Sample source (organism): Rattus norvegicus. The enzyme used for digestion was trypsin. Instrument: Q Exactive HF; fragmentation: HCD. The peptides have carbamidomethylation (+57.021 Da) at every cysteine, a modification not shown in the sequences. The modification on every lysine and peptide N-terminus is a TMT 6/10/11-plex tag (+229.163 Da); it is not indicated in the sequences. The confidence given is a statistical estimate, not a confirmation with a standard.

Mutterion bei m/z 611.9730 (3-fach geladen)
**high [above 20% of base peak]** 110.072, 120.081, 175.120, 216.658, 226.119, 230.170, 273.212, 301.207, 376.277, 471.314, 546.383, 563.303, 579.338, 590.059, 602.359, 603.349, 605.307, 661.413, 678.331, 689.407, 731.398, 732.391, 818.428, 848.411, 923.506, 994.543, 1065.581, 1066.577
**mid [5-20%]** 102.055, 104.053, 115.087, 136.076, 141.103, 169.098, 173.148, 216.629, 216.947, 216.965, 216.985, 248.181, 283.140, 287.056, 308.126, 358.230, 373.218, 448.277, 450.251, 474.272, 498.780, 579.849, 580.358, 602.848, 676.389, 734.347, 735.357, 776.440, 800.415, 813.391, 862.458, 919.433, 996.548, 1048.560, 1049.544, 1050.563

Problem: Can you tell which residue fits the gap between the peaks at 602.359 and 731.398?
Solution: Delta = 129.039; match: glutamate (E) (residue mass 129.043).

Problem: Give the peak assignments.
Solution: 175.120: y1 | 373.218: y3 | 474.272: y4 | 605.307: y5 | 734.347: y6 | 919.433: y8 | 358.230: b1 | 471.314: b2 | 602.359: b3 | 731.398: b4 | 818.428: b5 | 800.415: b5-H2O | 102.055: imm E | 104.053: imm M | 230.170: cleaved tag

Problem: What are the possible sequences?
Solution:
1. QLMESPANEMTPTR, probability 0.99

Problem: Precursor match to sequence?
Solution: Using the theoretical m/z of 611.9727, one obtains an error of +0.4 ppm.